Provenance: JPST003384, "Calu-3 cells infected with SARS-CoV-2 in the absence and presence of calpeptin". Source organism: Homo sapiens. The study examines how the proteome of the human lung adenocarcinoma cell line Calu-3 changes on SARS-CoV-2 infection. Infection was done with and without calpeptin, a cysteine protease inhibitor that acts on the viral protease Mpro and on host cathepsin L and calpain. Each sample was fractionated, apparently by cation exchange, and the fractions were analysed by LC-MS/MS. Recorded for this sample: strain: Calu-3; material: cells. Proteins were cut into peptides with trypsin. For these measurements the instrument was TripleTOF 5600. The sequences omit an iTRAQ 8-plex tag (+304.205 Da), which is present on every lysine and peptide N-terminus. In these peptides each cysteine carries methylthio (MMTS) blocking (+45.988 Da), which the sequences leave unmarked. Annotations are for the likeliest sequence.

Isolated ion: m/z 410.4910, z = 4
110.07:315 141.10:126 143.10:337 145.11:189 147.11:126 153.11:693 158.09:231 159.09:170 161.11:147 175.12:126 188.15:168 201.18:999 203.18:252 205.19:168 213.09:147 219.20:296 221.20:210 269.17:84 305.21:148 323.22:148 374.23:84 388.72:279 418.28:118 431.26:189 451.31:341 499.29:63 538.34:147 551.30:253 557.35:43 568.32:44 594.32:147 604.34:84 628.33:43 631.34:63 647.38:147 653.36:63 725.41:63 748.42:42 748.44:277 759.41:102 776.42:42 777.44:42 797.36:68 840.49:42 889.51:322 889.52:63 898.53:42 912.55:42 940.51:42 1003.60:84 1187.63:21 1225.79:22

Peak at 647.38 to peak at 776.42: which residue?
Difference 129.04, in line with glutamate (E) (residue mass 129.04).

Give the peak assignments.
451.31 -> y1+ | 538.34 -> y2+ | 653.36 -> y3+ | 647.38 -> b2+ | 776.42 -> b3+ | 388.72 -> b3++ | 889.52 -> b4+ | 551.30 -> b6++ | 759.41 -> b3-NH3+ | 748.44 -> a3+ | 159.09 -> imm. W | 305.21 -> cleaved tag

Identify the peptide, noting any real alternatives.
1. WRELPDSK, 99%

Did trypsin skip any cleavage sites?
The sequence shows 1: after R2.